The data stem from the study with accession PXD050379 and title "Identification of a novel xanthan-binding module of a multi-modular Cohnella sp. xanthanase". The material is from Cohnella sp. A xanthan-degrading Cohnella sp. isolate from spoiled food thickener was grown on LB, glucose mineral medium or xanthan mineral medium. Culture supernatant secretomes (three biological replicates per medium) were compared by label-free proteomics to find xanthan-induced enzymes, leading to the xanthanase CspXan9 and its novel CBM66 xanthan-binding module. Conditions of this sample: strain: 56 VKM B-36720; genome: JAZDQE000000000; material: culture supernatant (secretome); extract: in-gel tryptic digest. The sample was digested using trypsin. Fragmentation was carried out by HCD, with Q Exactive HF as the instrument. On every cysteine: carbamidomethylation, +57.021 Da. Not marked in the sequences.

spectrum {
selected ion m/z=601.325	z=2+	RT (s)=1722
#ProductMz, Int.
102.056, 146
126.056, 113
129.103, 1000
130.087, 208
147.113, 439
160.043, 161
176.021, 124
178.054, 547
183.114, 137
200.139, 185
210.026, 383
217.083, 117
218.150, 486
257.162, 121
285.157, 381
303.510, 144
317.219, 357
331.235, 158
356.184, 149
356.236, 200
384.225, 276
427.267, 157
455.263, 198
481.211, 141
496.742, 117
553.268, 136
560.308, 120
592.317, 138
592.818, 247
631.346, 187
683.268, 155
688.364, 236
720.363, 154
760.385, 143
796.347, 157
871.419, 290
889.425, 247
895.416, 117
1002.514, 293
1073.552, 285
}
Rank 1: KALEEAGGDIAK, 0.99
Molecular formula: C51H88N14O19; Matched intensity: 50%; Cleavages seen: 9 of 11; Source protein: Elongation factor Ts (tsf, A0ABT6TH80)
Identified fragments:
102.056 immonium E
129.103 y1-H2O
130.087 y1-NH3
147.113 y1
183.114 b2-NH3
200.139 b2
218.150 y2
331.235 y3
560.308 y6
592.317 precursor-H2O++
592.818 precursor-NH3++
631.346 y7
760.385 y8
871.419 b9
889.425 y9
1002.514 y10
1073.552 y11